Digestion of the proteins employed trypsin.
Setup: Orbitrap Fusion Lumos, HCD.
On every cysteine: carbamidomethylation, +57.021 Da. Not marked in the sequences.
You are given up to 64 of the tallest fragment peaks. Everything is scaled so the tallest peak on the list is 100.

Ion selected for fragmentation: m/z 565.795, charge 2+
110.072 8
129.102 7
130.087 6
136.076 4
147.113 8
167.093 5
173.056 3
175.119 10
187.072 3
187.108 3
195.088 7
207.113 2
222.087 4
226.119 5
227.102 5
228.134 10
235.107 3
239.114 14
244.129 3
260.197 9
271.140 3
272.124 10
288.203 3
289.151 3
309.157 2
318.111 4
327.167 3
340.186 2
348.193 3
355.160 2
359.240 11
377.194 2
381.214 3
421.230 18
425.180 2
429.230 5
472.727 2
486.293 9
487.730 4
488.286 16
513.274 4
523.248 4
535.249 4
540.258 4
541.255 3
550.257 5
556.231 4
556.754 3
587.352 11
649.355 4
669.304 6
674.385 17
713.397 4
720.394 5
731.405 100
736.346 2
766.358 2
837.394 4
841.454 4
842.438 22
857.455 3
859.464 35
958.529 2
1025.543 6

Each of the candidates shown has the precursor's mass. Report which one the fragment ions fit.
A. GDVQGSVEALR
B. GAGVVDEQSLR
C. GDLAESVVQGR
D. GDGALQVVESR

A: GDVQGSVEALR. Matched b and y ions per candidate: 11 for A, 2 for B, 3 for C and 3 for D.

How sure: confident
Peak labels:
ion	m/z
b2	173.056
y1	175.119
int SV	187.108
int VQ	228.134
a3	244.129
b3	272.124
y2	288.203
y3	359.240
y8-H2O++	421.230
y4	488.286
y5	587.352
y6	674.385
y7-H2O	713.397
y7	731.405
y8-H2O	841.454
y8-NH3	842.438
y8	859.464
y9	958.529